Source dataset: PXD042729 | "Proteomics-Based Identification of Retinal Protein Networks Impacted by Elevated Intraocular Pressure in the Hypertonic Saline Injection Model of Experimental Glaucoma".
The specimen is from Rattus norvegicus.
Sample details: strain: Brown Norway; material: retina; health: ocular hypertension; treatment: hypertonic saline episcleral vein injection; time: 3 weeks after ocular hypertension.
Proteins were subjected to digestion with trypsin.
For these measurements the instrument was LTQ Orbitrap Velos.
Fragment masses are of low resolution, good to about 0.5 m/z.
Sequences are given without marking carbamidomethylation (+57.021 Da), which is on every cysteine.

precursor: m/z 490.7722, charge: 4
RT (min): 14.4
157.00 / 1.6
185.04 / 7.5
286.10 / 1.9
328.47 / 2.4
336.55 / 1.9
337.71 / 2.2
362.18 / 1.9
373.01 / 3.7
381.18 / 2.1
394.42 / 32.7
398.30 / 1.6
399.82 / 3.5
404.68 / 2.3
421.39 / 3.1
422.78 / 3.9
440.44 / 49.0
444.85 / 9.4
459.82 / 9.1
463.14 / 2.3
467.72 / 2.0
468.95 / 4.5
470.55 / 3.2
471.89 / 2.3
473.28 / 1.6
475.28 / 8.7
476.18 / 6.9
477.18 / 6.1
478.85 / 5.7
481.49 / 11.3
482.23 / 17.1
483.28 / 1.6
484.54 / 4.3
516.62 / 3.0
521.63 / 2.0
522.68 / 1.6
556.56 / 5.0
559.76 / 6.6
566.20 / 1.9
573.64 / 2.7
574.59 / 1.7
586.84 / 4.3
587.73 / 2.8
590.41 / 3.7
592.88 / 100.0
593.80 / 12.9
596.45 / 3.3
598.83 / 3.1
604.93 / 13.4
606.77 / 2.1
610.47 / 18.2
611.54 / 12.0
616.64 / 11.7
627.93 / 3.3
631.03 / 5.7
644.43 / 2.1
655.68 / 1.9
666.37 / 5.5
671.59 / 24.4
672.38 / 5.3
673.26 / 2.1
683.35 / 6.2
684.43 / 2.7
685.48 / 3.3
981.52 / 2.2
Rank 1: LATLQATHDKLLQEHNK - very likely, 95%
Modified residues: none; Formula: C85H142N26O27; Calculated monoisotopic mass: 1959.0538 Da; Precursor mass error: +3.0 ppm; Intensity explained: 28%; Bonds covered: 2 of 16
Peaks accounted for:
  592.88 y15+++
  610.47 y16-H2O+++
  616.64 y16+++
  185.04 b2